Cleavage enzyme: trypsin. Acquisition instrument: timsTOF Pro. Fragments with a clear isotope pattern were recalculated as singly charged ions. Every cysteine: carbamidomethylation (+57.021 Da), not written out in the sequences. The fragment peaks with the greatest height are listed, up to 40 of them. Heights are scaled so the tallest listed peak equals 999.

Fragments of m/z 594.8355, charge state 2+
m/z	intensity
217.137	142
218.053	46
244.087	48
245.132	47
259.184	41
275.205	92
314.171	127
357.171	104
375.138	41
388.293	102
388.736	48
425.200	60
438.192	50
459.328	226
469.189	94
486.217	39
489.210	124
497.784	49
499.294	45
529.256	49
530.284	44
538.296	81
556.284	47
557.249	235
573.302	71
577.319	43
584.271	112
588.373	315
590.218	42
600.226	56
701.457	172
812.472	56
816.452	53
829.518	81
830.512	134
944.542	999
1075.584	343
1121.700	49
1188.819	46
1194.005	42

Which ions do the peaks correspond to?
944.542 is y8, 1075.584 is y9, 588.373 is y5, 459.328 is y4, 701.457 is y6, 217.137 is a2, 314.171 is internal LEA, 584.271 is b5-NH3, 388.293 is y3, 275.205 is y2, 538.296 is y9^2, 829.518 is y7, 245.132 is b2, 486.217 is internal DQLE

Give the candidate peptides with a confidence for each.
LMDQLEALKK
How sure: secure, 99%

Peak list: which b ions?
b2.

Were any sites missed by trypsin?
The number of missed sites is 1: after K9.